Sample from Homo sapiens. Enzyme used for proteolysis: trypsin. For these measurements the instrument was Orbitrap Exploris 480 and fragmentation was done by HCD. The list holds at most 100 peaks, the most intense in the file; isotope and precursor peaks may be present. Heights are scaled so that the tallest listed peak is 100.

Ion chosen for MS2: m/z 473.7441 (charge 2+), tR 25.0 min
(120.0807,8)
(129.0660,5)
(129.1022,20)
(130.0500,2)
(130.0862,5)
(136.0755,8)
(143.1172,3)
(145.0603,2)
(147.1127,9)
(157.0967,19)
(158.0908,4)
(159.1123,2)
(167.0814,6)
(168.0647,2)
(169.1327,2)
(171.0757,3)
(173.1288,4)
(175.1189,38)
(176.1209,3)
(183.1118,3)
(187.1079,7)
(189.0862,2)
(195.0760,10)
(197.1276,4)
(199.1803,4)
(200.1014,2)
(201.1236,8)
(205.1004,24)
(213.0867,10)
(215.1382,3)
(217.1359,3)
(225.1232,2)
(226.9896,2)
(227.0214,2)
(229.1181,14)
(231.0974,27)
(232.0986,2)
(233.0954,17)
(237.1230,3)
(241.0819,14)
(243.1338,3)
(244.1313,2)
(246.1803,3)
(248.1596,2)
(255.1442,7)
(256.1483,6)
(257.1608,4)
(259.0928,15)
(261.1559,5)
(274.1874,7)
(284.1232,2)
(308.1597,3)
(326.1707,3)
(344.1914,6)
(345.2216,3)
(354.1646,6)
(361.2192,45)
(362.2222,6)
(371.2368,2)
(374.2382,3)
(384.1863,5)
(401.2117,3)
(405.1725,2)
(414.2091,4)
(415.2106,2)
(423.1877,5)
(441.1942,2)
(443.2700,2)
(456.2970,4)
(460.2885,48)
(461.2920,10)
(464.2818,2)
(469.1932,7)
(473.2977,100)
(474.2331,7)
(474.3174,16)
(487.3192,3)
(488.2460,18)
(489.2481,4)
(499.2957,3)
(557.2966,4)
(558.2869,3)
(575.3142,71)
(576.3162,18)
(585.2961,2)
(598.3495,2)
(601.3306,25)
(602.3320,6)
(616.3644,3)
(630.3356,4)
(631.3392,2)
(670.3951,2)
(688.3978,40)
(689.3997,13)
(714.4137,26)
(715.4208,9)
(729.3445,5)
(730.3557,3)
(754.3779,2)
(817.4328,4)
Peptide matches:
1. EELDVSVR (0.99)
Modified residues: none
Monoisotopic mass: 945.4767 Da
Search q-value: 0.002
Protein: Anaphase-promoting complex subunit 5 (ANAPC5, Q9UJX4)
Position in protein: 190-197
Neutral mass: 945.474 Da
Fragment matches:
y5: 575.31
y4: 460.29
y3: 361.22
y6: 688.40
y1: 175.12
a2: 231.10
y5+i: 576.32
b2: 259.09
b2-H2O: 241.08
internal-LD: 229.12
y6+i: 689.40
y4+i: 461.29
internal-LD-CO: 201.12
b4-H2O: 469.19
internal-VS: 187.11
y2: 274.19
y3+i: 362.22
y3-NH3: 344.19
b3-H2O: 354.16
y2-NH3: 257.16
y1-NH3: 158.09
y5-NH3: 558.29
internal-EL: 243.13
internal-EL-CO: 215.14
y1+i: 176.12
internal-VS-CO: 159.11
a2+i: 232.10
internal-EL-H2O: 225.12